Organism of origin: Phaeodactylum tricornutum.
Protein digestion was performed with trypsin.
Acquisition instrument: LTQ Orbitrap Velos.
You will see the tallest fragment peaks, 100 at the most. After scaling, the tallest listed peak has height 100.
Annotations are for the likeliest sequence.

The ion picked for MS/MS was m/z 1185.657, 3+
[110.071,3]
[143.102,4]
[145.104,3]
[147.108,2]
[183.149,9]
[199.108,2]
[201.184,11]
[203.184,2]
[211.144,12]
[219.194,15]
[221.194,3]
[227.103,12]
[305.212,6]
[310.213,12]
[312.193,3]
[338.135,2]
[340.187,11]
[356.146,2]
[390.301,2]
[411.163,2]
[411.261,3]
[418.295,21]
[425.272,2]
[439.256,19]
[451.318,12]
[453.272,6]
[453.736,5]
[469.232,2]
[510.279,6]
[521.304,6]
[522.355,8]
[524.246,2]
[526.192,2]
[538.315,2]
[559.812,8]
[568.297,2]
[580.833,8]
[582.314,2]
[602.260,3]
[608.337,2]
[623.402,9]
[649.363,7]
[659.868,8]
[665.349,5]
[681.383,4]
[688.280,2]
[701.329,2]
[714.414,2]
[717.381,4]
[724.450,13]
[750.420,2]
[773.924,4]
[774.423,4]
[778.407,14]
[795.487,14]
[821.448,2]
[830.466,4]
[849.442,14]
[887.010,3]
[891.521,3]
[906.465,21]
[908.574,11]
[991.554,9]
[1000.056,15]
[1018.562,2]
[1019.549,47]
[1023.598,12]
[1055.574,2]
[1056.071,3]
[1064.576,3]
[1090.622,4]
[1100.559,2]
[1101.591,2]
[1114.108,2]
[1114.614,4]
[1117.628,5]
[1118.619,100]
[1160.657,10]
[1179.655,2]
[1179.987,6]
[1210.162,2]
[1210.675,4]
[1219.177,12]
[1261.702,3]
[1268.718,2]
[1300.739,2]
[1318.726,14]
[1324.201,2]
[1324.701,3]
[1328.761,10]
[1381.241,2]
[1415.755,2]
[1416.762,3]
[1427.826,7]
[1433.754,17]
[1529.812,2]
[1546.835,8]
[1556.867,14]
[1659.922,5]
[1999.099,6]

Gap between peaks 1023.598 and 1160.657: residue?
The residue mass of histidine (H) is 137.059, which matches the gap of 137.059.

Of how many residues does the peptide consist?
Number of residues: 28.

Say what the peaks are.
y1 +K(itraq8): 451.318
y2 +A: 522.355
y3 +T: 623.402
y4 +T: 724.450
y5 +A: 795.487
y6 +L: 908.574
y7 +D: 1023.598
y8 +H: 1160.657
y8 2+: 580.833
y9 +T: 1261.702
y10 +G: 1318.726
y10 2+: 659.868
y11 +D: 1433.754
y11 2+: 717.381
y12 +I: 1546.835
y12 2+: 773.924
y13 +L: 1659.922
y13 2+: 830.466
y14 2+ +I: 887.010
y16 +PE: 1999.099
y16 2+: 1000.056
y17 2+ +E: 1064.576
y18 2+ +V: 1114.108
y20 2+ +PI: 1219.177
y21 2+ +V: 1268.718
b1 +(itraq8)-I: 418.295
b2 +C: 521.304
b3 +Q: 649.363
b4 +E: 778.407
b5 +A: 849.442
b6 +G: 906.465
b7 +L: 1019.549
b8 +V: 1118.619
b10 +PI: 1328.761
b11 +V: 1427.826
b12 +E: 1556.867
b22 2+: 1324.201
y11-H2O: 1415.755
y12-NH3: 1529.812
y17-H2O 2+: 1055.574
y17-NH3 2+: 1056.071
y20-H2O 2+: 1210.162
y20-NH3 2+: 1210.675
b8-NH3: 1101.591
a1: 390.301
a5: 821.448
a7: 991.554
a8: 1090.622
precursor-H2O 3+: 1179.655
precursor-NH3 3+: 1179.987
int PI-CO: 183.149
int EP-CO: 199.108
int PI: 211.144
int EP: 227.103
int LVP: 310.213
int EPE-H2O: 338.135
int PEI: 340.187
int EPE: 356.146
int DGTH: 411.163
int PIVE: 439.256
int PEIL: 453.272
int EPEI: 469.232
int PIVEPE: 665.349
int PEILID: 681.383
imm H: 110.071
tag ion: 305.212
y12 2+ isotope: 774.423
y18 2+ isotope: 1114.614
b22 2+ isotope: 1324.701
y11-H2O isotope: 1416.762

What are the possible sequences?
#1 (itraq8)-ICQEAGLVPIVEPEILIDGTHDLATTAK(itraq8) (very high, 99%)